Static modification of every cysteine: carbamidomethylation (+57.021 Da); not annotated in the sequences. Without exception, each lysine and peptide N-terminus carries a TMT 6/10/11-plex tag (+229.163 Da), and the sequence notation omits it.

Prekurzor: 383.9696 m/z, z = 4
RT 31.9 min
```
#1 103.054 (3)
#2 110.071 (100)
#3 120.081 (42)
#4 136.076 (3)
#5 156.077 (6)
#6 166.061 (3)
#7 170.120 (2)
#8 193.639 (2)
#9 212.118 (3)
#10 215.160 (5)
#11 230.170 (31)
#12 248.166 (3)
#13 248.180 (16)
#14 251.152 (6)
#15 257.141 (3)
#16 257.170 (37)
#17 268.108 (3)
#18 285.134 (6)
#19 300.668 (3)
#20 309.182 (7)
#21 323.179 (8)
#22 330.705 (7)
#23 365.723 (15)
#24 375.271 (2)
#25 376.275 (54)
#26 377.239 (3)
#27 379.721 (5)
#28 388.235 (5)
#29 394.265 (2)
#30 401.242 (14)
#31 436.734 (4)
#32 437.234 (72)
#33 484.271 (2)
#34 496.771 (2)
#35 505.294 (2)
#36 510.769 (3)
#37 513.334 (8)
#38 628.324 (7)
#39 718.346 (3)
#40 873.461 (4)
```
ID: RDGSLDFHK (confidence 99%)
Theoretical neutral mass: 1531.8513 Da
Share of listed intensity explained: 79%
Backbone bonds with an ion: 7 of 8
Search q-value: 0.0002
Source protein: Fibrinogen gamma chain (FGG, I3JVB3)
Order not fixed by the main ion series: G3-S4
Peak identities: 110.071 -> imm H; 120.081 -> imm F; 193.639 -> b1++; 230.170 -> whole tag; 251.152 -> b2++; 257.141 -> internal FH-CO; 257.170 -> y2++; 285.134 -> internal FH; 323.179 -> b4++; 330.705 -> y3++; 376.275 -> y1; 379.721 -> b5++; 437.234 -> b6++; 484.271 -> b2-NH3; 510.769 -> b7++; 513.334 -> y2; 628.324 -> b4-NH3; 873.461 -> b6

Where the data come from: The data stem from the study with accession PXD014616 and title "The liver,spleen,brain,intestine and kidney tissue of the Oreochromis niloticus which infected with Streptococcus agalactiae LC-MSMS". Sample origin: Oreochromis niloticus niloticus. Protein cleavage by trypsin. The peptide ions were fragmented by HCD; the mass spectrometer was Q Exactive.